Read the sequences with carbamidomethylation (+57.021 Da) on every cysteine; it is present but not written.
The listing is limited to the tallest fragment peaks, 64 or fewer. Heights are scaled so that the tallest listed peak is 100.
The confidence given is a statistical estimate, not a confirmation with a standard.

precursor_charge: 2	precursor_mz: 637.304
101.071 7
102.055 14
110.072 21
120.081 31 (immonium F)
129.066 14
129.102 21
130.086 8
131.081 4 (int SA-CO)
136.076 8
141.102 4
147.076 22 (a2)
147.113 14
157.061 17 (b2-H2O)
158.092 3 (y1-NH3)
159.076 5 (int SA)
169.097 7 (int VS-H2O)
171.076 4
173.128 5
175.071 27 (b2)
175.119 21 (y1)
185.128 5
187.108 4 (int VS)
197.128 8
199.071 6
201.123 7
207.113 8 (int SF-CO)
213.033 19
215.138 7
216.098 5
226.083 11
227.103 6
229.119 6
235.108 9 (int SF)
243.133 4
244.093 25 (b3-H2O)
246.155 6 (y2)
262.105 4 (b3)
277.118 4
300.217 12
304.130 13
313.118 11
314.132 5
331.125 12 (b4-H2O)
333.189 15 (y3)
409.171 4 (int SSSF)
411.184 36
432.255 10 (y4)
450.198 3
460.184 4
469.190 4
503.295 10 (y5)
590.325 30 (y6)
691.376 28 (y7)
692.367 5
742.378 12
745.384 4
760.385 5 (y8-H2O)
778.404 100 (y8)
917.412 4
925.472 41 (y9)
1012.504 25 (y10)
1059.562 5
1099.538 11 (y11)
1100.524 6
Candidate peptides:
1) SSSSFSTSAVSAR | 99%
PTMs: none; Theoretical neutral mass: 1272.5946 Da; Share of listed intensity explained: 59%; Backbone bonds with an ion: 11 of 12; Protein match: Syntaxin-binding protein 1 (stxbp1a, A0A0R4IQM9)

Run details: The sample was prepared from Danio rerio. Conditions of this sample: material: larval heads. The sample was digested using trypsin. For these measurements the instrument was Q Exactive. Peaks come from MaxQuant's processed lists, in which most multiply charged fragments are given as 1+.